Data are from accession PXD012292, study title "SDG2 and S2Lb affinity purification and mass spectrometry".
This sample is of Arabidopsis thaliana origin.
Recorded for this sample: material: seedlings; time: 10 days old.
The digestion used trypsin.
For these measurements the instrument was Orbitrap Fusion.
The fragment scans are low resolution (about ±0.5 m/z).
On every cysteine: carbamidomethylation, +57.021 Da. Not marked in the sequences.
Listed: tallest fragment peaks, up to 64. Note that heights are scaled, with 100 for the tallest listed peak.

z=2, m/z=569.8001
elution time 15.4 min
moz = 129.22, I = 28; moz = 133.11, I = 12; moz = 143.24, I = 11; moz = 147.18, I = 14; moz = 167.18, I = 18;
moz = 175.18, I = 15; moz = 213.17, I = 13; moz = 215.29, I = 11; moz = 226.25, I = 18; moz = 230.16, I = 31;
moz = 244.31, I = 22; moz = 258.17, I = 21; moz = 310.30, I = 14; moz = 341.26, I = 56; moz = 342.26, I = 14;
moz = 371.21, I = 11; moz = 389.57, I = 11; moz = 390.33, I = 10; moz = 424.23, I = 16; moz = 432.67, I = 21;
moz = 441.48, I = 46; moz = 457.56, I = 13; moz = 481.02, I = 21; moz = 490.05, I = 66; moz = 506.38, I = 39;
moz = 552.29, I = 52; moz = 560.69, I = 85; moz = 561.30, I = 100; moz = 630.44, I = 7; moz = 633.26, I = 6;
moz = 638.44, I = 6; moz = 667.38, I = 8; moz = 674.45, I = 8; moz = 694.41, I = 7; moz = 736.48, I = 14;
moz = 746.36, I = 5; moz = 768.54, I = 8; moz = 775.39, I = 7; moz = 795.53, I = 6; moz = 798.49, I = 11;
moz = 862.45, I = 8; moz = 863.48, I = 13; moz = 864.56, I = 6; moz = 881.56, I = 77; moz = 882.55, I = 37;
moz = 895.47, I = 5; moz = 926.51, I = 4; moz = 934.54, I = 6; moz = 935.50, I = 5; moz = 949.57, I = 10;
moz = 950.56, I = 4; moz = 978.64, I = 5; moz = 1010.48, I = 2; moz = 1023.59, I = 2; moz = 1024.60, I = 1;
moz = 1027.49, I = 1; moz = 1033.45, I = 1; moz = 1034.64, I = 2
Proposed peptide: CPP(ox)TTPKPPK
Certainty: 0.90
Mods: oxidation on P3; Elemental formula: C50H83N13O15S; Calculated monoisotopic mass: 1137.5852 Da; Intensity explained: 56%; Bond coverage: 7 of 9; Taxon: Arabidopsis thaliana; Precursor neutral mass: 1137.586 Da; Order not shown by the fragments: T5-K7
Labelled peaks:
129.22  y1-H2O
133.11  a1
147.18  y1
226.25  y2-H2O
230.16  a2
244.31  y2
258.17  b2
341.26  y3
371.21  b3
441.48  y8^2
481.02  y9-H2O^2
490.05  y9^2
560.69  p-H2O^2
667.38  y6
768.54  y7
798.49  b7
863.48  y8-H2O
881.56  y8
882.55  y8 iso1
895.47  b8
978.64  y9